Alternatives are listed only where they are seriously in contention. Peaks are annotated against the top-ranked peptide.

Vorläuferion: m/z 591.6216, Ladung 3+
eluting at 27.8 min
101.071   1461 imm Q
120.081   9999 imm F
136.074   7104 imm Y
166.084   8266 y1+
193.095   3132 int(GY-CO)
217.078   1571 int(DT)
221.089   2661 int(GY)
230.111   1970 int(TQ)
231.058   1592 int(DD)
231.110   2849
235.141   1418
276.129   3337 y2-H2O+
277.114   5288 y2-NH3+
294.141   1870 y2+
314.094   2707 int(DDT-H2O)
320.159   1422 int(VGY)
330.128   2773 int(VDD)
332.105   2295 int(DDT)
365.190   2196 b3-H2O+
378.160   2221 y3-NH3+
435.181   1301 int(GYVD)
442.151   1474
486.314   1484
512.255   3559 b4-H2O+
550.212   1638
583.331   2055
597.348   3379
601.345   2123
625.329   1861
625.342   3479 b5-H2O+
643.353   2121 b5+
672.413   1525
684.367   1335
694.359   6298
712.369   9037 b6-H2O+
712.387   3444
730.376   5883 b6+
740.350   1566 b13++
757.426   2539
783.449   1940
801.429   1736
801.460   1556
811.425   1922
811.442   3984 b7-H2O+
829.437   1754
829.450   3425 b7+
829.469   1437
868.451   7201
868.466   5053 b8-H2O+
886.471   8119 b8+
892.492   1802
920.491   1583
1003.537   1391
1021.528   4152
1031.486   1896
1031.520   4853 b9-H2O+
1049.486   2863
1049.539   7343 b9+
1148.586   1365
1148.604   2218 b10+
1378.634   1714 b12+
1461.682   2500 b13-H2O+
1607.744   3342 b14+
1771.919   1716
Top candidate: EPRFISVGYVDDTQF 0.99
Mods: none | Explained intensity: 66% | Bonds covered: 9 of 14 | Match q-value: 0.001

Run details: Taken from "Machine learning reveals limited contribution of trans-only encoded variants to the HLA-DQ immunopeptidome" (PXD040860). The sample material stems from Homo sapiens. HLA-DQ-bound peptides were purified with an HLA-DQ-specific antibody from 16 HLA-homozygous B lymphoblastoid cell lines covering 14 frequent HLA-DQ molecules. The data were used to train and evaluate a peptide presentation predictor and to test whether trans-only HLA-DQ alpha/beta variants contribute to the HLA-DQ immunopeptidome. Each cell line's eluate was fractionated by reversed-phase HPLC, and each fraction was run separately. The sample: run type: fraction series; strain: IHW09061; material: HLA-homozygous B lymphoblastoid cells; medium: RPMI with 15% fetal bovine serum and sodium pyruvate; extract: HLA-DQ-bound peptides (SPVL3 antibody affinity eluate); fraction: RP-HPLC fraction 24. No enzymatic digestion preceded the measurement of these peptides. Acquired on TripleTOF 5600.